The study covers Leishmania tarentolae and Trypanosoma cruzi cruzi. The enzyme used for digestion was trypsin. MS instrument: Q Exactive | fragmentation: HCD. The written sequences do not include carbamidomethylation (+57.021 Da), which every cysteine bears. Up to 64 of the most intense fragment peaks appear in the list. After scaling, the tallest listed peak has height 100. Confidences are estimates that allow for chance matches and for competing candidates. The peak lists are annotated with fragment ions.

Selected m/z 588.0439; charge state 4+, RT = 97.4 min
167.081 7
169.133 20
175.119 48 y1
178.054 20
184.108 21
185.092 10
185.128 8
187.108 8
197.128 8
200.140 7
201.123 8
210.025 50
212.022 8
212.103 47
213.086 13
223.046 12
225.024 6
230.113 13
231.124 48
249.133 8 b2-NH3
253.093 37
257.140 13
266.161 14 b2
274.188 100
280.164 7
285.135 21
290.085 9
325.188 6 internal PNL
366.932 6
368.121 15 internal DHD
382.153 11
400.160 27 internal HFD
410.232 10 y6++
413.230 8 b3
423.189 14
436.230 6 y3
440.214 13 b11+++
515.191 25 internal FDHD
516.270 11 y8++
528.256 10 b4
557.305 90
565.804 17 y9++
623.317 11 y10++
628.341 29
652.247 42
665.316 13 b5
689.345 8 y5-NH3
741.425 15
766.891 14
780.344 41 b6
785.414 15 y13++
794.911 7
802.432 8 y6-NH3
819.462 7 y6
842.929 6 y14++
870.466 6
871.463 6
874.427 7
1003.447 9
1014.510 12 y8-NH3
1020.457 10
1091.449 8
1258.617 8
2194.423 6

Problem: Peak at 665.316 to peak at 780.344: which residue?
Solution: Spacing 115.028 -> aspartate (D), residue mass 115.027.

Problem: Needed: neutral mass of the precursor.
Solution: 2348.146 Da, from (m/z − 1.00728) × 4.

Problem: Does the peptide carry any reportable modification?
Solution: No, none.

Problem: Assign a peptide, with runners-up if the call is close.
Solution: KHFDHDPNLDVPDLNRFNR
Confidence in the match: 0.99

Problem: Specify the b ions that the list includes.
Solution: b2, b3, b4, b5, b6 and b11.

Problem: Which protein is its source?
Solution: Uncharacterized protein (LtaPh_2409100, A0A640KI98, Leishmania tarentolae), residues 272 to 290.